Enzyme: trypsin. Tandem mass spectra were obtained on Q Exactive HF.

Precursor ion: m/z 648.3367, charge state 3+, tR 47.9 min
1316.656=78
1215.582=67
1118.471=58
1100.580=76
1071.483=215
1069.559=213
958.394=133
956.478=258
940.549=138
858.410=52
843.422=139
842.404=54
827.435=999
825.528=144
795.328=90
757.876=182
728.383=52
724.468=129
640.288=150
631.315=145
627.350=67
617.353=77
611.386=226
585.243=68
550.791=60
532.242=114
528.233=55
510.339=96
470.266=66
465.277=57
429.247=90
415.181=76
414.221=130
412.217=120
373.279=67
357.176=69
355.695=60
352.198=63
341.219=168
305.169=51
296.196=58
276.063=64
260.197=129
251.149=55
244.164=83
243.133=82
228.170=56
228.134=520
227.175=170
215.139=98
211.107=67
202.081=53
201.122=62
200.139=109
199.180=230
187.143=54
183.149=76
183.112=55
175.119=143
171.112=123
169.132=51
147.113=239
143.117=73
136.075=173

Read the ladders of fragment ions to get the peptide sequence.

Since the precursor at m/z 648.3367 has charge 3+, its neutral mass is 1941.988 Da.

y series, C-terminal residue first, counted from water plus a proton (19.018):
y1 147.113: +128.095 = K
y2 260.197: +113.084 = L/I
y3 373.279: +113.082 = L/I
y4 510.339: +137.060 = H
y5 611.386: +101.047 = T
y6 724.468: +113.082 = L/I
y7 825.528: +101.060 = T
y8 940.549: +115.021 = D
y9 1100.580: +160.031 = C(+57.02)
y11 1316.656: +216.076 = a gap that could be D + T, or E + S
MH+ minus the last y ion: 626.34 = residues left unassigned

b ladder, starting at 1.007 for a proton, read from the N-terminus:
b2 228.170: +227.163 = a gap that could be K + V
b4 429.247: +201.077 = a gap that could be N + S
b6 627.350: +198.103 = a gap that could be P + T
b7 728.383: +101.033 = T
b8 843.422: +115.039 = D
b10 1118.471: +275.049 = a gap that could be C(+57.02) + D

These steps get as far as (227.163 Da)(201.077 Da)(198.103 Da)TDC[+57.0215]DTLTHLLK, leaving the gaps open. Each L may be isoleucine.

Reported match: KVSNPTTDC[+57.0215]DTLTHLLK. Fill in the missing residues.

Gap 227.163 -> KV (227.163)
Gap 201.077 -> SN (201.075)
Gap 198.103 -> PT (198.100)
The whole peptide comes to 1941.983 Da, against 1941.988 measured.

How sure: 0.99
What each peak is: y1 147.11, y3(2+) 187.14, b2 228.17, y2 260.20, b6-H2O(2+) 305.17, internal-LTH 352.20, b7-H2O(2+) 355.70, y3 373.28, b4-NH3 412.22, internal-PTTD 415.18, b4 429.25, y4 510.34, y9(2+) 550.79, y5 611.39, b6 627.35, y6 724.47, b7 728.38, y13(2+) 757.88, y7 825.53, b15(2+) 842.40, b8 843.42, y15(2+) 858.41, y8 940.55, y9 1100.58, b10 1118.47, y10 1215.58, y11 1316.66